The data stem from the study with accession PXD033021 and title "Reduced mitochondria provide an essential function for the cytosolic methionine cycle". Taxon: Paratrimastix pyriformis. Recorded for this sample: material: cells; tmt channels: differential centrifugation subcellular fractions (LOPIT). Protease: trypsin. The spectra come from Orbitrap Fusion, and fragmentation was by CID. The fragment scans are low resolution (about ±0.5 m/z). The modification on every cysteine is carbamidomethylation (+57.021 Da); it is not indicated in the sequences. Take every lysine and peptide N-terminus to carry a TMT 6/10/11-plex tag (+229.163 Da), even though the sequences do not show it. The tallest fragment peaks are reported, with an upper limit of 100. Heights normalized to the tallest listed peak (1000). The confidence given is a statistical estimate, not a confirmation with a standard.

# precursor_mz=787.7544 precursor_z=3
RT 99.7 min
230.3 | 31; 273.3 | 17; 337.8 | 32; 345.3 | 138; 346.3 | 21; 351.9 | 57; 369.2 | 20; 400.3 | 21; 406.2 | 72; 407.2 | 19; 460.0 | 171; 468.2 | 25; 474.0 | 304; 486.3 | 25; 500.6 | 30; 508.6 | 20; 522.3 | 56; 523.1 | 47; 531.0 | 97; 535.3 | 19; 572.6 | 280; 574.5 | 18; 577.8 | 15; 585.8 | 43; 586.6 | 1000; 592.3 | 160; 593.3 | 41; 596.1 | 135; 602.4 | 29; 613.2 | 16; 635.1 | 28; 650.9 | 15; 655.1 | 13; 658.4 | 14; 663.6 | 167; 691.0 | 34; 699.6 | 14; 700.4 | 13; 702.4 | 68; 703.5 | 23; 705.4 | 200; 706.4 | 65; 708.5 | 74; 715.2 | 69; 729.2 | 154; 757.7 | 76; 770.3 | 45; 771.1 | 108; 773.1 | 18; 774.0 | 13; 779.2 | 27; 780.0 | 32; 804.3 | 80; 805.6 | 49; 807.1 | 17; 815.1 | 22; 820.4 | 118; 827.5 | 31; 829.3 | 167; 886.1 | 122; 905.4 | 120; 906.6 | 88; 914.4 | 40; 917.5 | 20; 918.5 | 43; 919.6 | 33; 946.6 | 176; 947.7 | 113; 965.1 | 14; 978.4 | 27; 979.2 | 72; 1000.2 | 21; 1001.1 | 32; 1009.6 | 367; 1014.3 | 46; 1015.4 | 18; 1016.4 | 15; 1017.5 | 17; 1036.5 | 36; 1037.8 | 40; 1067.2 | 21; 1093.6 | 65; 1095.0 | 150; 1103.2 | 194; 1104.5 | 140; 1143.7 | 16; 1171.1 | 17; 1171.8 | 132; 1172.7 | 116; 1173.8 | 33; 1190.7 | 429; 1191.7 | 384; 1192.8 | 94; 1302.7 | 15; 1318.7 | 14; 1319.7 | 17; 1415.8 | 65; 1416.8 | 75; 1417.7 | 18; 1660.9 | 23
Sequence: DKPFPQPGMTVIGEACR, near certain, 99%
PTMs: only the fixed ones | Elemental formula: C98[13C]8H171N25[15N]2O29S2 | Calculated mass: 2360.2387 Da | Mass error: +1.1 ppm | Matched intensity: 60% | Bonds covered: 15 of 16 | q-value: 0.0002 | Stretches of unproven order: C16-R17
Ion assignments: 345.3 (b1), 351.9 (b2(2+)), 400.3 (b3(2+)), 406.2 (y3), 407.2 (y3 iso1), 474.0 (b4(2+)), 522.3 (b5(2+)), 586.6 (b6(2+)), 592.3 (y5), 593.3 (y5 iso1), 596.1 (y11(2+)), 635.1 (b7(2+)), 663.6 (b8(2+)), 702.4 (b2), 703.5 (b2 iso1), 705.4 (y6), 706.4 (y6 iso1), 708.5 (y13(2+)), 729.2 (b9(2+)), 804.3 (y7), 820.4 (b11-H2O(2+) or b11-NH3(2+)), 829.3 (b11(2+)), 905.4 (y8 or b13-H2O(2+)), 914.4 (b13(2+)), 946.6 (b4), 947.7 (b4 iso1), 1014.3 (b15(2+)), 1036.5 (y9), 1093.6 (y10), 1171.8 (b6), 1172.7 (b6 iso1), 1190.7 (y11), 1191.7 (y11 iso1), 1318.7 (y12), 1415.8 (y13)